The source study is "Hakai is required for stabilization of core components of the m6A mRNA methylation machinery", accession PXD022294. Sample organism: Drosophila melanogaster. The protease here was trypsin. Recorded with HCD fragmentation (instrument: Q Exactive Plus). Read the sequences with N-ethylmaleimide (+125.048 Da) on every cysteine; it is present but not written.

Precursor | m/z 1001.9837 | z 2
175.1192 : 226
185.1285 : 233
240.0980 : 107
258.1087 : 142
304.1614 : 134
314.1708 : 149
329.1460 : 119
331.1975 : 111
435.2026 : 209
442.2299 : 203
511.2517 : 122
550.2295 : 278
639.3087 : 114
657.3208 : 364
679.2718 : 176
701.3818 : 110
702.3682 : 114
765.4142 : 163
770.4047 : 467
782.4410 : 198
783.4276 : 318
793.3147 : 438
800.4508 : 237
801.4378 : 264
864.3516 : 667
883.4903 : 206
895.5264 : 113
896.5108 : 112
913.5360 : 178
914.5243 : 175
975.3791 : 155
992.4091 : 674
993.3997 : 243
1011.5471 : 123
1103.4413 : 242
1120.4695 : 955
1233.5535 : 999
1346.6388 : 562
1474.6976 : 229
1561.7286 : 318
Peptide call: IAEQSQLLQQANEDMER (prob. 0.99)
Mods: none
Intensity explained: 79%
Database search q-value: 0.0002
Protein's organism: Drosophila melanogaster
Annotation:
y1 +R	175.1192
y2 +E	304.1614
y3 +M	435.2026
y4 +D	550.2295
y5 +E	679.2718
y6 +N	793.3147
y7 +A	864.3516
y8 +Q	992.4091
y9 +Q	1120.4695
y10 +L	1233.5535
y11 +L	1346.6388
y12 +Q	1474.6976
y13 +S	1561.7286
b2 +IA	185.1285
b3 +E	314.1708
b4 +Q	442.2299
b6 +SQ	657.3208
b7 +L	770.4047
b8 +L	883.4903
b9 +Q	1011.5471
y8-NH3	975.3791
y9-NH3	1103.4413
b5-H2O	511.2517
b6-H2O	639.3087
int. EQ-H2O	240.0980
int. EQ	258.1087
int. AEQ	329.1460